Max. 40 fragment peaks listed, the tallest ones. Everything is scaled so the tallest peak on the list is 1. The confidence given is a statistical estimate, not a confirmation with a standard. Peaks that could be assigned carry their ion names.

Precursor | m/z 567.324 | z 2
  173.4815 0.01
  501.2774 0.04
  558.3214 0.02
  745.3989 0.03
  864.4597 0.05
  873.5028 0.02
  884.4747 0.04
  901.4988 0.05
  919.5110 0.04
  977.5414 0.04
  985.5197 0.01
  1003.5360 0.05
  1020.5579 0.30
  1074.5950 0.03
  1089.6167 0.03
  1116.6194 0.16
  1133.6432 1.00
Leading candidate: none found
Precursor neutral mass: 1132.633 Da

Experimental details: The sample was prepared from Homo sapiens. Sample conditions: run type: fraction series; strain: SK-N-MC expressing HLA-A*02:01; material: cells; health: Ewing sarcoma; treatment: untreated; extract: HLA class I peptides (bb7.2 immunoprecipitation); fraction: 9. No protease was added before measurement. The instrument in this experiment was Orbitrap Fusion.